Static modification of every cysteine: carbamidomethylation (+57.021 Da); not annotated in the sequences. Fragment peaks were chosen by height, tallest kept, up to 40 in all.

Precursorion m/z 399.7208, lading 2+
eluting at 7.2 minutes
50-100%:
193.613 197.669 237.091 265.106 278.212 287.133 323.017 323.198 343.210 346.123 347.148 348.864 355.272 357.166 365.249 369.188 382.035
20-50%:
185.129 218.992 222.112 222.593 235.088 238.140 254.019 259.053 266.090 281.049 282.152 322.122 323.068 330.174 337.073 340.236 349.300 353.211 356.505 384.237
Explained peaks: 235.088: y2
Best candidate: THVIIES (0.60)
Observed mass: 797.427 Da

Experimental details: This one is from Plasmodium falciparum 3D7. Native P. falciparum 3D7 protein extract applied to m7GTP agarose (control: GTP agarose) beads, eluted with m7GTP; eluted proteins digested and analysed by LC-MS/MS on a Bruker impact II QTOF. Conditions of this sample: strain: 3D7. The peptides come from proteins digested with trypsin. The instrument used was impact II.